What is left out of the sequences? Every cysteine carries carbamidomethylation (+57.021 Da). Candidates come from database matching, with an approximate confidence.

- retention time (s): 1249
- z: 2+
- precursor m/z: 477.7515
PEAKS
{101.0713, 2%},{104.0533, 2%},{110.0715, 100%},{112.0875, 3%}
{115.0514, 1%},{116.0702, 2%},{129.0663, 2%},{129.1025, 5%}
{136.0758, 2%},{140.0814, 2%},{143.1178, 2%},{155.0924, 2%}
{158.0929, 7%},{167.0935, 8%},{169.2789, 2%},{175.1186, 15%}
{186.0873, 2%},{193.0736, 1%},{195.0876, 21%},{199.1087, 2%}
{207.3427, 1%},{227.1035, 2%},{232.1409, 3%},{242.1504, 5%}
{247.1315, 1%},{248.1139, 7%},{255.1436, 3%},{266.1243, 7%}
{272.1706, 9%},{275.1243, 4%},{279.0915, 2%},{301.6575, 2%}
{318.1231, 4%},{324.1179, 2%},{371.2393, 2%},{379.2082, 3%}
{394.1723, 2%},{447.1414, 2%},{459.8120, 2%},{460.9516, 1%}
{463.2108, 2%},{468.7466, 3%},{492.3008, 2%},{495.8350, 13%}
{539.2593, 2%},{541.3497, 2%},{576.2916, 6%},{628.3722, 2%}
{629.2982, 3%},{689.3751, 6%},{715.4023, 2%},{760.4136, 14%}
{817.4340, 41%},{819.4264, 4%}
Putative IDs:
  HGALLQCR (prob. 99%)
Modifications: only the fixed ones; Elemental formula: C39H67N15O11S; Precursor error: +2.0 ppm; Explained intensity: 73%; Residues whose order the peaks leave open: Q6-C7
Annotation: 101.07 (immonium Q) | 110.07 (immonium H) | 112.09 (immonium R-NH3) | 129.07 (internal GA) | 158.09 (y1-NH3) | 167.09 (a2) | 175.12 (y1) | 195.09 (b2) | 242.15 (internal LQ) | 248.11 (b3-H2O) | 266.12 (b3) | 318.12 (y2-NH3) | 379.21 (b4) | 463.21 (y3) | 468.75 (p-H2O^2) | 576.29 (y4) | 689.38 (y5) | 760.41 (y6) | 817.43 (y7)

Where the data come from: Proteins were cut into peptides with trypsin. Instrument and fragmentation method: Q Exactive HF, HCD.